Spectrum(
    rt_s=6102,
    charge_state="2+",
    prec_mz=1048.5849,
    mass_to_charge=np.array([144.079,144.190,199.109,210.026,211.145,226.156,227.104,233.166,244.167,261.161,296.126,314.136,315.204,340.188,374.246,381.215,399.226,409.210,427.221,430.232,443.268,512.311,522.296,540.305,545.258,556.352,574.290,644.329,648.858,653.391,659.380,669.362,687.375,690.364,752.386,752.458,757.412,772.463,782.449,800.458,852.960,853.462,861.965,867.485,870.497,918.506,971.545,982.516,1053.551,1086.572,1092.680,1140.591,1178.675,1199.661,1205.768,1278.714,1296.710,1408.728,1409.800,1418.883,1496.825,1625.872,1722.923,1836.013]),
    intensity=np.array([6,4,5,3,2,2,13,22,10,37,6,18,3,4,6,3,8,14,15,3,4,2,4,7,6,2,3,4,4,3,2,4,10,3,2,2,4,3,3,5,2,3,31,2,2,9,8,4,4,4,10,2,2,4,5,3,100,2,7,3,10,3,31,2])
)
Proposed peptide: FILPESLPLDTLLVDDAPK (0.99)
Formula: C98H158N20O30; Theoretical neutral mass: 2095.1453 Da; Precursor mass error: +4.8 ppm; Peptide ends: one end was not made by the enzyme; Stretches of unproven order: F1-I2, P18-K19
Peak labels:
y12 1296.710
b2 261.161
y16 1722.923
y16^2+ 861.965
a2 233.166
int. PES 314.136
int. LPES 427.221
int. PE 227.104
y2 244.167
y14 1496.825
b6 687.375
y17^2+ 918.506
y9 971.545
y13 1409.800
int. PLDTL 540.305
y5 545.258
int. PES-H2O 296.126
b3 374.246
int. PE-CO 199.109
b7 800.458
y10 1086.572
y6 644.329
y11 1199.661
y7 757.412
y12^2+ 648.858
b6-H2O 669.362
int. LPE 340.188
y3 315.204
a7 772.463
y16-H2O^2+ iso1 853.462
y15 1625.872
y4 430.232
int. PLDTLL 653.391
b7-H2O 782.449
y8 870.497
y17 1836.013
int. LP 211.145
y16-H2O^2+ 852.960
y2-H2O 226.156
a6 659.380

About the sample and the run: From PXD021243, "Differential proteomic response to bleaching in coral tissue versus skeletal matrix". Recorded for this sample: organism: Montipora capitata; material: skeletal matrix; treatment: non-bleached. The peptides come from proteins digested with trypsin. These are HCD spectra acquired on Q Exactive.